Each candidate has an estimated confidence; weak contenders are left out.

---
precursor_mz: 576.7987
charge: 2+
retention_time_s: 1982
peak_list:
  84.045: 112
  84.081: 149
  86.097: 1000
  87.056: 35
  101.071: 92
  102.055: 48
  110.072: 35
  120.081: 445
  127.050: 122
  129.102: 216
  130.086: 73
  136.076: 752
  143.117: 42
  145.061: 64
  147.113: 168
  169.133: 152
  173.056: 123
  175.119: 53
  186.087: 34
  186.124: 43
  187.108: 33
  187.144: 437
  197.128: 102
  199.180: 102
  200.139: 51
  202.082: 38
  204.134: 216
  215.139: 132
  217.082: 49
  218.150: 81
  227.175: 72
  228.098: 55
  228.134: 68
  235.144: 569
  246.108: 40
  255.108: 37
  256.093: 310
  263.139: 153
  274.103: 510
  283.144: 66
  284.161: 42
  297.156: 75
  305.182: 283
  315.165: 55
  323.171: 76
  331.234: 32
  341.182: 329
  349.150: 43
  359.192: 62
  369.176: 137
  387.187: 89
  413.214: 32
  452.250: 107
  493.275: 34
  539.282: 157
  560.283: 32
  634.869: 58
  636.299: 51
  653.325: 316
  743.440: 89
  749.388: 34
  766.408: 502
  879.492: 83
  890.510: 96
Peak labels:
147.113 → y1 +K
204.134 → y2 +G
305.182 → y3 +T
452.250 → y4 +F
539.282 → y5 +S
653.325 → y6 +N
766.408 → y7 +L
879.492 → y8 +I
173.056 → b2 +GD
274.103 → b3 +T
387.187 → b4 +I
129.102 → y1-H2O
130.086 → y1-NH3
186.124 → y2-H2O
187.108 → y2-NH3
636.299 → y6-NH3
749.388 → y7-NH3
256.093 → b3-H2O
369.176 → b4-H2O
145.061 → a2
246.108 → a3
359.192 → a4
187.144 → internal TI-CO
197.128 → internal TI-H2O
199.180 → internal IL-CO
200.139 → internal LN-CO
202.082 → internal NS
215.139 → internal TI
217.082 → internal DT
227.175 → internal IL
228.134 → internal LN
297.156 → internal LNS-H2O
315.165 → internal LNS
349.150 → internal NSF
84.081 → K-NH3 immonium
86.097 → L/I immonium
87.056 → N immonium
120.081 → F immonium
Interpretation: GDTILNSFTGK
Confidence in the match: secure, 99%
Calculated mass: 1151.5823 Da
Precursor mass error: +0.5 ppm
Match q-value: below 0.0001
Taxon: Aliivibrio salmonicida
Neutral mass: 1151.583 Da

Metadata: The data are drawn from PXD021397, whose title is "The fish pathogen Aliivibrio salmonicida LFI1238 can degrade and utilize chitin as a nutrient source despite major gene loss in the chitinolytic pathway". The origin of the sample is Aliivibrio salmonicida LFI1238. Sample details: strain: LFI1238; medium: minimal medium with 1% beta-chitin as sole carbon source; time: mid-exponential phase. The proteins were cleaved with trypsin. Setup: Q Exactive, HCD.